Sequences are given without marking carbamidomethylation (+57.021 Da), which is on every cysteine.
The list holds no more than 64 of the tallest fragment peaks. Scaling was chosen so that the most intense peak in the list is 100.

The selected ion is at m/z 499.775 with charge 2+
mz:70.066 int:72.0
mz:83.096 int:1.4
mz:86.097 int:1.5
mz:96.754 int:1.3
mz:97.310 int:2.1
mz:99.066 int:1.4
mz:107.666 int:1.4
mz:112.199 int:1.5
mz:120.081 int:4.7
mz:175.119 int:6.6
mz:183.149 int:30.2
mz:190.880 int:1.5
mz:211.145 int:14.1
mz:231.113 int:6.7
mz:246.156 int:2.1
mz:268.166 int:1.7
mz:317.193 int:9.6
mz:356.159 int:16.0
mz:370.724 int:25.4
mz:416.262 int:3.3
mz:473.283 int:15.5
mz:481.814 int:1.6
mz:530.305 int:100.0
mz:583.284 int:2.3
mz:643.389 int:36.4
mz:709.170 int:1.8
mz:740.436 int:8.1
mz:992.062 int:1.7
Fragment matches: 175.119: y1; 246.156: y2; 317.193: y3; 416.262: y4; 473.283: y5; 530.305: y6; 643.389: y7; 740.436: y8; 370.724: y8 2+; 356.159: b3; 583.284: b6; 231.113: a2; 183.149: int(PL-CO); 211.145: int(PL); 268.166: int(PLG); 70.066: immonium P; 86.097: immonium L/I; 120.081: immonium F
Hits:
1. [Gln->pyro-Glu]-QFPLGGVAAR	99%
Chemical formula: C46H71N13O12 | Share of listed intensity explained: 96% | Bonds covered: 8 of 9 | From protein: Elastin (ELN, P15502) | Protein's organism: Homo sapiens | Residues the ladder does not order: Q1-F2

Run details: The specimen is from Homo sapiens. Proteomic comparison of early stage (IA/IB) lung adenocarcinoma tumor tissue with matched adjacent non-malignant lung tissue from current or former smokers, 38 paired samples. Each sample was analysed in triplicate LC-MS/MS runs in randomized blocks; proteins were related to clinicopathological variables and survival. Recorded for this sample: material: lung tissue; clinical group: adjacent non-malignant lung tissue; method: nanoLC-MS/MS, Q Exactive Plus, data-dependent, label-free. These are HCD spectra.